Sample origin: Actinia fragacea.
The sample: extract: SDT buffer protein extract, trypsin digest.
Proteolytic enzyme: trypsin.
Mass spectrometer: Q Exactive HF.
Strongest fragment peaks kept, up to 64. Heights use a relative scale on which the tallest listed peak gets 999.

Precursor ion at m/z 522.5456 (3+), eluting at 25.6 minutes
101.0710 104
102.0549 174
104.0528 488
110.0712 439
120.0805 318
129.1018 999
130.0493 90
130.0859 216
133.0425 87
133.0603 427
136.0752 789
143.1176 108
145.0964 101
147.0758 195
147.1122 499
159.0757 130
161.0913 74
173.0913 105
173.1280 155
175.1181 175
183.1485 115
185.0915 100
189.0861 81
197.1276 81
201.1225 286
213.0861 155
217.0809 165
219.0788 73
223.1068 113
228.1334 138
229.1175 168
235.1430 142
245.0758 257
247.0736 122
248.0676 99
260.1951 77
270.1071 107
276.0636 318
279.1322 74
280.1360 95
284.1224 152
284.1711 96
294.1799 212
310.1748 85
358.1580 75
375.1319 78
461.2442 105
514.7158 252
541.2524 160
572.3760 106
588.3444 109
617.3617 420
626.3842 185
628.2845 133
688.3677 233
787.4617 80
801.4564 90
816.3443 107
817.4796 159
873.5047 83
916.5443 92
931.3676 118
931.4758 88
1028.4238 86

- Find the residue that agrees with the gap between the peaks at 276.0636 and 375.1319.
  Spacing 99.0683 -> valine (V), residue mass 99.0684.

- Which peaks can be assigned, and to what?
  147.1122 (y1), 284.1711 (y2), 541.2524 (y4), 628.2845 (y5), 816.3443 (y7), 931.3676 (y8), 1028.4238 (y9), 514.7158 (y9^2+), 276.0636 (b2), 375.1319 (b3), 129.1018 (y1-H2O), 130.0859 (y1-NH3), 248.0676 (a2), 270.1071 (int. PDG), 104.0528 (M immonium), 110.0712 (H immonium), 133.0425 (C(cam) immonium), 136.0752 (Y immonium)

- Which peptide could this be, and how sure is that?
  DC[Carbamidomethyl]VYPDGMSPC[Carbamidomethyl]HK
ID confidence: very strong

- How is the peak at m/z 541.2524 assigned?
  That peak, m/z 541.2524, is y4: the last 4 residues (PCHK), charge 1+.

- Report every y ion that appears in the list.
  y1, y2, y4, y5, y7, y8 and y9.